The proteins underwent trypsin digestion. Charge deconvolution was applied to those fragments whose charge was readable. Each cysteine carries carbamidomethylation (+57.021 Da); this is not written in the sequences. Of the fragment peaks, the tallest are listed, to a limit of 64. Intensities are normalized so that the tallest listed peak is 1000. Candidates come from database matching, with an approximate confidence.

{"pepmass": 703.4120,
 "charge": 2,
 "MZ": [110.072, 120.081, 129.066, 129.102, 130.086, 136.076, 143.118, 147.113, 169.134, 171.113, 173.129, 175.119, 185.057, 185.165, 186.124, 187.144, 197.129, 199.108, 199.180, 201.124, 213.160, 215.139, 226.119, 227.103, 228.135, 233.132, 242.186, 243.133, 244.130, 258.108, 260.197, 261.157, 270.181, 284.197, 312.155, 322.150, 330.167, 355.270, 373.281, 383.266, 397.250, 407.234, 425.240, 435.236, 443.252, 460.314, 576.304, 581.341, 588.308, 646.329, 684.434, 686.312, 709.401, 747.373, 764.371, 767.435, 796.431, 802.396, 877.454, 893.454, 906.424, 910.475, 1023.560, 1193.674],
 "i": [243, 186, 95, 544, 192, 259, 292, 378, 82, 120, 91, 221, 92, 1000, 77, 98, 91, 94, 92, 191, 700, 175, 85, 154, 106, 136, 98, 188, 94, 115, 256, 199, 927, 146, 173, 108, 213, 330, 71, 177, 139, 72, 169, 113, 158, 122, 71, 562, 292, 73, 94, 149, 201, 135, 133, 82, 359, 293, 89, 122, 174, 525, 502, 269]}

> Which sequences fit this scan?
LVGILNSGAPSHIK
How sure: 0.99
Next best: none

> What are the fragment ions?
- 110.072: imm. H
- 129.066: internal-GA
- 129.102: y1-H2O
- 130.086: y1-NH3
- 143.118: internal-GI-CO
- 147.113: y1
- 171.113: internal-GI
- 185.165: a2
- 213.160: b2
- 226.119: internal-GAP
- 228.135: internal-LN
- 242.186: a3
- 260.197: y2
- 270.181: b3
- 284.197: internal-GIL
- 322.150: internal-PSH
- 355.270: a4
- 383.266: b4
- 435.236: internal-PSHI
- 581.341: y5
- 709.401: y7
- 796.431: y8
- 893.454: y9-NH3
- 910.475: y9
- 1023.560: y10
- 1193.674: y12

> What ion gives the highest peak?
The signal at m/z 185.165 corresponds to a2, namely the first 2 residues (LV), charge 1+, minus CO.